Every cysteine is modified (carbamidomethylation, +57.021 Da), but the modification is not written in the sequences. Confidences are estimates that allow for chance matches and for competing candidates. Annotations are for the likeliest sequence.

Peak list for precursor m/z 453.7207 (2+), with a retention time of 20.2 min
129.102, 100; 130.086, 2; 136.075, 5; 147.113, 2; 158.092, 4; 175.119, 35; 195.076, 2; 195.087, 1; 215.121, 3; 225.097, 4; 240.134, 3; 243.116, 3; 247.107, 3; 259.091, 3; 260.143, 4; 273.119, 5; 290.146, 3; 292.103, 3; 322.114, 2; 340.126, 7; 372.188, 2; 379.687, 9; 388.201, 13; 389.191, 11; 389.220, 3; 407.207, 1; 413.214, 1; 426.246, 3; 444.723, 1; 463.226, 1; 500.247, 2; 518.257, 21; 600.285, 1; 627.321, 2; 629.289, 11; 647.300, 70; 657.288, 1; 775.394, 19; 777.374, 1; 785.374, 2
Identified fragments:
158.09	y1-NH3
175.12	y1
243.12	b2-NH3
259.09	internal EE
260.14	b2
273.12	y2-NH3
290.15	y2
372.19	y3-NH3
379.69	y6-NH3 2+
388.20	y6 2+
500.25	y4-H2O
518.26	y4
629.29	y5-H2O
647.30	y5
775.39	y6
Peptide call: MKEEVDR
Confidence: 0.99
Molecular formula: C36H63N11O14S
Calculated mass: 905.4277 Da
Error: -0.9 ppm
Precursor neutral mass: 905.427 Da
Specificity: one end was not made by the enzyme
Stretches of unproven order: E4-V5

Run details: The study covers Homo sapiens and Mus musculus. The sample was digested using trypsin. The instrument in this experiment was Orbitrap Exploris 480.